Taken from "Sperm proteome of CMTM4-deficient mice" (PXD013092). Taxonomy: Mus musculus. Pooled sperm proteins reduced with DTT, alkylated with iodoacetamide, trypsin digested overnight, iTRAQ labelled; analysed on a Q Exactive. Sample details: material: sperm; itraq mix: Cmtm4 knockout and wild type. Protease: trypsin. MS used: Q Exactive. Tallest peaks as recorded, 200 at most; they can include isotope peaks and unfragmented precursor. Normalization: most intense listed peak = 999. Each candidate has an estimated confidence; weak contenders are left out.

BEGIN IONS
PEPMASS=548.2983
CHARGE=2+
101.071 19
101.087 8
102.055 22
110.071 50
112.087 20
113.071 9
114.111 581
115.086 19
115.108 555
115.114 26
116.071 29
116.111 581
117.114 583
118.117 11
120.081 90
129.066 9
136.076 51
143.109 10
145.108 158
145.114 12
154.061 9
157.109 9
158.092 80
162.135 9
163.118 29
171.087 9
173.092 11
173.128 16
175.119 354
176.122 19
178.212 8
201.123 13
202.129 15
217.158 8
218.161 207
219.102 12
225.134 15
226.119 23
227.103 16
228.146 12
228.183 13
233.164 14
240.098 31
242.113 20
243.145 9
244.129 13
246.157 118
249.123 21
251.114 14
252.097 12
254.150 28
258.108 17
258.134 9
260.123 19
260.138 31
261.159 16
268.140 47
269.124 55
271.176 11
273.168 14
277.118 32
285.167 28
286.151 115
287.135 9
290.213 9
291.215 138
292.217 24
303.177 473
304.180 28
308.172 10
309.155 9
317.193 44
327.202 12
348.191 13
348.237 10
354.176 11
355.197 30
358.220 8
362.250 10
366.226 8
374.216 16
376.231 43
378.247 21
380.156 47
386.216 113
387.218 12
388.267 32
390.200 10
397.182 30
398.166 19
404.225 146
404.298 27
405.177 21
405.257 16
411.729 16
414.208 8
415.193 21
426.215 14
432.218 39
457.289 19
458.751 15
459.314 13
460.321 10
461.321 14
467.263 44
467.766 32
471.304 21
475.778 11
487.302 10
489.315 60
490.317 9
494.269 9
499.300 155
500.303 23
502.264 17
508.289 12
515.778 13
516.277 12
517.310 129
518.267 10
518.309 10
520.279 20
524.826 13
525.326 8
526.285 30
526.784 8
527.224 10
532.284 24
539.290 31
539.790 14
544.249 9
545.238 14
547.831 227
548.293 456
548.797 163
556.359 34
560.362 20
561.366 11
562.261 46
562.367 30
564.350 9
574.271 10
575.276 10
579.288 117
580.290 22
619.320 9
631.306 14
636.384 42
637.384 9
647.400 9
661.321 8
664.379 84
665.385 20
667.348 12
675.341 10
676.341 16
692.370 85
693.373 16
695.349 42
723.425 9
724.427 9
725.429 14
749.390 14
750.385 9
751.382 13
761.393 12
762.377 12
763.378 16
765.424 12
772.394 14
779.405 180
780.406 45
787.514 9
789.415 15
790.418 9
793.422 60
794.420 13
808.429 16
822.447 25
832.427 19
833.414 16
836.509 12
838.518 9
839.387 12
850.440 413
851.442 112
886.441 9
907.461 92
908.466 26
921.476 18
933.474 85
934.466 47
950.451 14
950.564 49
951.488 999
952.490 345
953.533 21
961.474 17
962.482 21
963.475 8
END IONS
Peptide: (+144.10)-TASLFEQR (secure)
Mods: an iTRAQ 4-plex tag on the N-terminus
Formula: C45[13C]3H78N13[15N]O15
Calculated mass: 1094.5842 Da
Explained intensity: 59%
Bonds covered: 7 of 7
Source protein: Myoferlin (Myof, Q69ZN7)
Residues: 1924-1931
Organism: Mus musculus
Residues the ladder does not order: none
Fragment matches: 175.119 = y1; 303.177 = y2; 432.218 = y3; 579.288 = y4; 692.370 = y5; 779.405 = y6; 390.200 = y6^2; 850.440 = y7; 246.157 = b1; 317.193 = b2; 404.225 = b3; 517.310 = b4; 664.379 = b5; 793.422 = b6; 921.476 = b7; 157.109 = y1-H2O; 158.092 = y1-NH3; 285.167 = y2-H2O; 286.151 = y2-NH3; 414.208 = y3-H2O; 415.193 = y3-NH3; 562.261 = y4-NH3; 675.341 = y5-NH3; 761.393 = y6-H2O; 762.377 = y6-NH3; 832.427 = y7-H2O; 833.414 = y7-NH3; 386.216 = b3-H2O; 499.300 = b4-H2O; 218.161 = a1; 376.231 = a3; 489.315 = a4; 636.384 = a5; 765.424 = a6; 539.290 = parent-H2O^2; 173.128 = internal-SL-CO; 201.123 = internal-SL; 233.164 = internal-LF-CO; 240.098 = internal-EQ-H2O; 249.123 = internal-FE-CO; 258.108 = internal-EQ; 261.159 = internal-LF; 277.118 = internal-FE; 348.191 = internal-SLF; 405.177 = internal-FEQ; 101.071 = imm Q; 102.055 = imm E; 112.087 = imm R-NH3; 120.081 = imm F; 145.108 = intact tag; 114.111 = reporter ion; 115.108 = reporter ion; 115.114 = reporter ion; 116.111 = reporter ion; 117.114 = reporter ion; 118.117 = reporter ion isotope; 176.122 = y1 isotope; 304.180 = y2 isotope; 387.218 = b3-H2O isotope; 490.317 = a4 isotope; 500.303 = b4-H2O isotope; 518.309 = b4 isotope; 539.790 = parent-H2O^2 isotope; 580.290 = y4 isotope; 637.384 = a5 isotope; 665.385 = b5 isotope; 693.373 = y5 isotope; 780.406 = y6 isotope; 794.420 = b6 isotope; 851.442 = y7 isotope